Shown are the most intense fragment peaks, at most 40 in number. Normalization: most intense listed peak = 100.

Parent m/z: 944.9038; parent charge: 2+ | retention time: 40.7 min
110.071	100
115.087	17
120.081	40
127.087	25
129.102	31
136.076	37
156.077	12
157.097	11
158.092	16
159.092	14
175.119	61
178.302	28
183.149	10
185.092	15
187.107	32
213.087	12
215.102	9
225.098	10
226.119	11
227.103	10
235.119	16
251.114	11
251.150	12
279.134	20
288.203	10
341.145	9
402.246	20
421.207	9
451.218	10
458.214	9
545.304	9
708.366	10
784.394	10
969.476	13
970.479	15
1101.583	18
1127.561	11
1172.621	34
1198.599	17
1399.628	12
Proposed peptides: {"DVDPSGSM(+15.99)DNFYEQLR": "fairly confident, 90%"}
Modified residues: oxidation on M8
Monoisotopic mass: 1887.7945 Da
Precursor error: -0.8 ppm
Intensity explained: 33%
Backbone bonds with an ion: 6 of 15
Protein: Transgelin (O3P69_015485, A0AAW0T5X2)
Residues: 40-55
Taxon: Scylla paramamosain
Order not shown by the fragments: D1-V2, D3-D9, N10-F11, E13-Q14
Fragment ions:
| m/z | ion |
|---|---|
| 175.119 | y1 |
| 288.203 | y2 |
| 545.304 | y4 |
| 708.366 | y5 |
| 969.476 | y7 |
| 215.102 | b2 |
| 158.092 | y1-NH3 |
| 187.107 | a2 |
| 120.081 | immonium F |
| 136.076 | immonium Y |
| 970.479 | y7+i |

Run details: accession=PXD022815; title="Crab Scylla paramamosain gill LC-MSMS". The sample was sourced from Scylla paramamosain. Peptides were generated by digestion with trypsin. Acquisition: HCD on Orbitrap Fusion Lumos.